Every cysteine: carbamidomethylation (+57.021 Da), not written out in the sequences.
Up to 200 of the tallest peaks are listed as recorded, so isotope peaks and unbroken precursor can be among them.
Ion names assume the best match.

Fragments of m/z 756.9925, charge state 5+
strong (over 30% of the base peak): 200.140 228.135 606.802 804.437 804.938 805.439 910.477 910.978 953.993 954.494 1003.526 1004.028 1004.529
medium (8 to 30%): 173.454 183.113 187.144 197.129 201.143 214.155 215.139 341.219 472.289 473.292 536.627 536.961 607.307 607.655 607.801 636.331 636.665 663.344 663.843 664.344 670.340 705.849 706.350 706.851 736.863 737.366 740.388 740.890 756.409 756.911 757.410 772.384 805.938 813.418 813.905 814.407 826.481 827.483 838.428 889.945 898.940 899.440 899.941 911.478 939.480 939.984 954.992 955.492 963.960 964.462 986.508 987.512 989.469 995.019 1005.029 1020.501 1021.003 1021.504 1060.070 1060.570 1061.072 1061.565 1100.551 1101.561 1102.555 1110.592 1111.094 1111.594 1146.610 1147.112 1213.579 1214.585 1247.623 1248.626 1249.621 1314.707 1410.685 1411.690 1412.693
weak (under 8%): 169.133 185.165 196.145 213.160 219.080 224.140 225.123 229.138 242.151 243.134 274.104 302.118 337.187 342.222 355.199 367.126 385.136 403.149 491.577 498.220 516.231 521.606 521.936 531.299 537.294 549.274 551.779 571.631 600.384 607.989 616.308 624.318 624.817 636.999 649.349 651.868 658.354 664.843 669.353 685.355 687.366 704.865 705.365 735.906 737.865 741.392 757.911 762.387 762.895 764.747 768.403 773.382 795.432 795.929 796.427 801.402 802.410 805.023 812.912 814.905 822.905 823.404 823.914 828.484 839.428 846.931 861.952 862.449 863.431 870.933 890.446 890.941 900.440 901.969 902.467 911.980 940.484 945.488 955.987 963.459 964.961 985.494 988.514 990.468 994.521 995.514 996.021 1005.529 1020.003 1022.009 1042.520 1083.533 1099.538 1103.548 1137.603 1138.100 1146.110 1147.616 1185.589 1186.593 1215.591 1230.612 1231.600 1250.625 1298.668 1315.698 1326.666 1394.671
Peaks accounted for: 185.165 internal-IV-28; 187.144 internal-TI-28; 197.129 internal-TI-18; 213.160 internal-IV; 214.155 a2; 215.139 internal-TI; 219.080 internal-M(+15.99)A; 224.140 b2-18; 225.123 b2-17; 242.151 b2; 531.299 y5; 536.627 y14^3+; 536.961 y14^3+ isotope; 537.294 y14^3+ 2nd isotope; 606.802 b12-18^2+; 607.307 b12-18^2+ isotope; 636.331 y17^3+; 636.665 y17^3+ isotope; 636.999 y17^3+ 2nd isotope; 649.349 y12-17^2+; 663.344 b13-18^2+; 663.843 b13-18^2+ isotope; 664.344 b13-18^2+ 2nd isotope; 664.843 b13-18^2+ 3rd isotope; 669.353 y18^3+; 670.340 b6-17; 687.366 b6; 735.906 y13^2+; 736.863 b14-18^2+; 737.366 b14-18^2+ isotope; 737.865 b14-18^2+ 2nd isotope; 772.384 b15-18^2+; 795.432 y14-18^2+; 795.929 y14-17^2+; 796.427 y14-17^2+ isotope; 804.437 y14^2+; 804.938 y14^2+ isotope; 805.439 y14^2+ 2nd isotope; 805.938 y14^2+ 3rd isotope; 813.418 y22^3+; 822.905 b16-18^2+; 823.404 b16-18^2+ isotope; 838.428 b8-17; 839.428 b8-17 isotope; 861.952 y15^2+; 862.449 y15^2+ isotope; 901.969 y16-17^2+; 902.467 y16-17^2+ isotope; 910.477 y16^2+; 910.978 y16^2+ isotope; 911.478 y16^2+ 2nd isotope; 911.980 y16^2+ 3rd isotope; 945.488 y17-17^2+; 953.993 y17^2+; 954.494 y17^2+ isotope; 954.992 y17^2+ 2nd isotope; 955.492 y17^2+ 3rd isotope; 985.494 b9-17; 994.521 y18-18^2+; 995.019 y18-17^2+; 995.514 y18-17^2+ isotope; 996.021 y18-17^2+ 2nd isotope; 1003.526 y18^2+; 1004.028 y18^2+ isotope; 1004.529 y18^2+ 2nd isotope; 1005.029 y18^2+ 3rd isotope; 1042.520 b10-17; 1060.070 y19^2+; 1060.570 y19^2+ isotope; 1061.072 y19^2+ 2nd isotope; 1061.565 y19^2+ 3rd isotope; 1099.538 b11-17; 1110.592 y20^2+; 1111.094 y20^2+ isotope; 1111.594 y20^2+ 2nd isotope; 1137.603 y21-17^2+; 1138.100 y21-17^2+ isotope; 1146.110 y21^2+; 1146.610 y21^2+ isotope; 1147.112 y21^2+ 2nd isotope; 1147.616 y21^2+ 3rd isotope; 1213.579 b12-17; 1214.585 b12-17 isotope; 1215.591 b12-17 2nd isotope; 1230.612 b12; 1314.707 y12; 1326.666 b13-17
Best hit: QLGMTRPAFGGNLM(+15.99)ATIVSPDHRPQMATVRPGVMK, 90%
Chemical formula: C162H270N50O46S4
Calculated mass: 3779.9208 Da
Error: +1.4 ppm
Share of listed intensity explained: 55%
Cleavages seen: 15 of 34
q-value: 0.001
Precursor neutral mass: 3779.926 Da
Residues whose order the peaks leave open: Q1-L2, G3-R6, P7-N12, P24-R30, P31-K35
Probable second peptide in the scan: NIIEGDTIYFNCPEKPVTR/3 at m/z 756.04, with 228.135 b2; 341.219 b3; 472.289 y4; 600.384 y5; 826.481 y7; 986.508 y8; 1100.551 y9; 1247.623 y10; 1410.685 y11

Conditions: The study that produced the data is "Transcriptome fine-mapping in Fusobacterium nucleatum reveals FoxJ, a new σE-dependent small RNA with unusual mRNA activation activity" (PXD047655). Species sampled: Fusobacterium nucleatum subsp. nucleatum ATCC 23726. For digestion, trypsin was used. Measured on Orbitrap Fusion (HCD).